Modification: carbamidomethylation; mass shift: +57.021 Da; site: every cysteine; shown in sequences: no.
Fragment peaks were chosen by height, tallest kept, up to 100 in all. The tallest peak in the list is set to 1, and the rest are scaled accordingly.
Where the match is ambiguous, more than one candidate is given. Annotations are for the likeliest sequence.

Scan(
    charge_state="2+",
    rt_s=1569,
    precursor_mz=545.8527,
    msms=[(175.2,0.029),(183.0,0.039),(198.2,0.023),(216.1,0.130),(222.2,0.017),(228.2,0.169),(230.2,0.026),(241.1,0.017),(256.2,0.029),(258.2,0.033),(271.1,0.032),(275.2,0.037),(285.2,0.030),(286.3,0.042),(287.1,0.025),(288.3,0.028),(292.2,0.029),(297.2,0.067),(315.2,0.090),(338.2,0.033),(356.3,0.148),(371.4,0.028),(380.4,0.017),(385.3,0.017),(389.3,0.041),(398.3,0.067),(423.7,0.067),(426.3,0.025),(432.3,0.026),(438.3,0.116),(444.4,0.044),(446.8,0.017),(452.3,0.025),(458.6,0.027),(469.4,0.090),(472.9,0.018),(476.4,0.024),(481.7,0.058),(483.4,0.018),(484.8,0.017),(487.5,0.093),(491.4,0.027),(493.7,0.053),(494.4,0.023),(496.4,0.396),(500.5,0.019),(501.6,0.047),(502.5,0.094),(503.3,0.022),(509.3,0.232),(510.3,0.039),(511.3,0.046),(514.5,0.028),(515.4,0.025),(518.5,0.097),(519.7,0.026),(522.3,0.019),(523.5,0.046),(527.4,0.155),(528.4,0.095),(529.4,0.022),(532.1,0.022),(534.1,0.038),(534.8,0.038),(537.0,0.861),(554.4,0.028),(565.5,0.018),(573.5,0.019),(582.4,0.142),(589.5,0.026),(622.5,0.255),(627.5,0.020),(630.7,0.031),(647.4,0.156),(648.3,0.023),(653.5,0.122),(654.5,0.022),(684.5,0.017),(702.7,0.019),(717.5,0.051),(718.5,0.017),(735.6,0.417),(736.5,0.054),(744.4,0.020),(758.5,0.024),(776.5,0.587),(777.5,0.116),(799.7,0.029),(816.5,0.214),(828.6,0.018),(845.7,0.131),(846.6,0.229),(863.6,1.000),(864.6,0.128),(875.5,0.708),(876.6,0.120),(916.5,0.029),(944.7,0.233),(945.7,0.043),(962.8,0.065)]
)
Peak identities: {"275.2": "y2 +KK", "438.3": "y3 +Y", "509.3": "y4 +A", "622.5": "y5 +L", "735.6": "y6 +L", "863.6": "y7 +Q", "496.4": "y8++ +K", "228.2": "b2 +VK", "356.3": "b3 +Q", "469.4": "b4 +L", "582.4": "b5 +L", "653.5": "b6 +A", "816.5": "b7 +Y", "944.7": "b8 +K", "491.4": "y4-H2O", "846.6": "y7-NH3", "338.2": "b3-H2O", "452.3": "b4-NH3", "554.4": "a5", "537.0": "prec-H2O++", "510.3": "y4 13C", "654.5": "b6 13C", "736.5": "y6 13C", "864.6": "y7 13C", "945.7": "b8 13C"}
Best candidate: VKQLLAYKK
Chance of being right: 99%
PTMs: none
Mass error: -0.2 ppm
Cleavages seen: 8 of 8
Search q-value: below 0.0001
Protein: Large ribosomal subunit protein bL35 (rpmI, A6QHL3)
Taxon: Staphylococcus aureus
Order not shown by the fragments: none

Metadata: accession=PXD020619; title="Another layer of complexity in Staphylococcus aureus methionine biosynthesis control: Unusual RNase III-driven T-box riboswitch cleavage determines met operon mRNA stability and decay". The origin of the sample is Staphylococcus aureus subsp. aureus str. Newman. Digested with trypsin. Fragmentation used: CID. Fragments were measured at unit resolution, so match them within 0.5 m/z.